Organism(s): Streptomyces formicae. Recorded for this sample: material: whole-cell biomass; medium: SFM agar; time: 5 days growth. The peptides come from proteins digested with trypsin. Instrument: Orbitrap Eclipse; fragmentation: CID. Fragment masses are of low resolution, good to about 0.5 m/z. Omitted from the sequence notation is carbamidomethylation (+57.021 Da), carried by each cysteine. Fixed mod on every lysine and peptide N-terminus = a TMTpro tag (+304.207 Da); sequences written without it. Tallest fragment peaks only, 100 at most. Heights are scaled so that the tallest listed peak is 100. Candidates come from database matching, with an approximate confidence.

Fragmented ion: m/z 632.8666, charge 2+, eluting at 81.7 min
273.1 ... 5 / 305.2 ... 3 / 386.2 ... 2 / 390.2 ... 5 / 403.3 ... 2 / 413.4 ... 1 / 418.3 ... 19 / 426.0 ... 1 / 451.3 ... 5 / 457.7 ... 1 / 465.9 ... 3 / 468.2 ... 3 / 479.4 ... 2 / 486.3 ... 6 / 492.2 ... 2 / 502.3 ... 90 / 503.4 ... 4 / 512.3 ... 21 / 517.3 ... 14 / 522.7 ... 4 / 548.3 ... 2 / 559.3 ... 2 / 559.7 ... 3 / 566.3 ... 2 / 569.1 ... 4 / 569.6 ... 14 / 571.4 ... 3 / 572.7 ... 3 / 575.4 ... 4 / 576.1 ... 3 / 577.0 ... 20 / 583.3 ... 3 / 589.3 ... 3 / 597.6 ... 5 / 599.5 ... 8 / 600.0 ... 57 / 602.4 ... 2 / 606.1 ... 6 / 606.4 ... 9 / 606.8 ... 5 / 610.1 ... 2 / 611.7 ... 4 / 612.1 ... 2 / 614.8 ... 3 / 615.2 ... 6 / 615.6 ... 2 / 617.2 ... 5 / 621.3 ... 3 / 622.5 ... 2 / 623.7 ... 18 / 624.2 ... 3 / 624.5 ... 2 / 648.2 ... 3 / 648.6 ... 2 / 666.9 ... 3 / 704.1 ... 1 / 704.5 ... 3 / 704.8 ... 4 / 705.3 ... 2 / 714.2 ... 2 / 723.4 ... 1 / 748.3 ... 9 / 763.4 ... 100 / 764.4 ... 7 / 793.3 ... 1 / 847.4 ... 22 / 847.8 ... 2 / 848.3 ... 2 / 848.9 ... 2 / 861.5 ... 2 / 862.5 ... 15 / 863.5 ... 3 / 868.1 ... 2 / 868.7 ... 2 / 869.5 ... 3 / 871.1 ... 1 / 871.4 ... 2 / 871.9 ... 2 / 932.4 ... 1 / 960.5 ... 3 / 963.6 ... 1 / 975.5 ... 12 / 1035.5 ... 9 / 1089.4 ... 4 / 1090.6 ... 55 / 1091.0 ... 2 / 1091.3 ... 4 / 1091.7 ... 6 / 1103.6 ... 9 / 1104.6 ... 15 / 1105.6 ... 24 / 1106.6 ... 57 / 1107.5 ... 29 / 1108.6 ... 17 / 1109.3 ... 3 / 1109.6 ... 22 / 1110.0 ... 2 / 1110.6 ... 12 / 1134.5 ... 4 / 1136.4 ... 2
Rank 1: LVMDVIDR
Confidence in the match: 99%
PTMs: only the fixed ones | Elemental formula: C49[13C]7H98N12[15N]2O16S | Calculated mass: 1263.7181 Da | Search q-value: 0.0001 | Protein's organism: Streptomyces formicae | Measured neutral mass: 1263.719 Da
Explained peaks: y4 at 502.3, y6 +MD at 748.3, y7 +V at 847.4, b1 +L at 418.3, b2 +V at 517.3, b4 +MD at 763.4, b5 +V at 862.5, b6 +I at 975.5, b7 +D at 1090.6, y2-NH3 at 273.1, a1 at 390.2, precursor-H2O++ at 623.7, y4 isotope at 503.4, b4 isotope at 764.4, b5 isotope at 863.5